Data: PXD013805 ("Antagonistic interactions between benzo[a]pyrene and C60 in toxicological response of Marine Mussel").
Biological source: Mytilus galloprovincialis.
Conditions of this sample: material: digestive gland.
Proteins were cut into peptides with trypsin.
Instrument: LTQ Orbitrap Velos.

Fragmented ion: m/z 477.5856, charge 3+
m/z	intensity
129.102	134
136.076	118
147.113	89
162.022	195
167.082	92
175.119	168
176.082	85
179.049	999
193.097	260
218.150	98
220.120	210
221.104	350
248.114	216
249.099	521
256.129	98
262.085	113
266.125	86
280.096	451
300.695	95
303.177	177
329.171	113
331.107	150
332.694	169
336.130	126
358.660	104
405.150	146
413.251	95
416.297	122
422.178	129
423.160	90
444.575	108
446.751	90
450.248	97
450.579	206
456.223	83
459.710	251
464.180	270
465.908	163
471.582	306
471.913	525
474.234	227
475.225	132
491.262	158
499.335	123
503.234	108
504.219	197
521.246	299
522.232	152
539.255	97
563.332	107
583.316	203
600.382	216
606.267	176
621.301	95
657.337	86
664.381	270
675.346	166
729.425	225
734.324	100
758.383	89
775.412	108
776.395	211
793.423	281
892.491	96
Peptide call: QHSSVVETM(+15.99)LRK - very high, 99%
Mods: oxidation on M9; Molecular formula: C59H103N19O20S; Calculated monoisotopic mass: 1429.7347 Da; Precursor mass error: +0.2 ppm; Intensity explained: 44%; Bond coverage: 7 of 11; Protein: DUF19 domain-containing protein (MGAL_10B086064, A0A8B6DBC4); Location: 172-183; Organism: Mytilus galloprovincialis; Precursor neutral mass: 1429.735 Da; Order not shown by the fragments: Q1-H2, S3-V5, L10-R11
Peak identities: 147.113: y1 | 416.297: y3 | 563.332: y4 | 664.381: y5 | 332.694: y5(2+) | 793.423: y6 | 892.491: y7 | 446.751: y7(2+) | 583.316: y10(2+) | 266.125: b2 | 539.255: b5 | 129.102: y1-18 | 499.335: y4-64 | 600.382: y5-64 | 300.695: y5-64(2+) | 729.425: y6-64 | 775.412: y6-18 | 776.395: y6-17 | 248.114: b2-18 | 249.099: b2-17 | 336.130: b3-17 | 422.178: b4-18 | 423.160: b4-17 | 521.246: b5-18 | 522.232: b5-17 | 621.301: b6-17 | 471.582: p-18(3+) | 471.913: p-17(3+)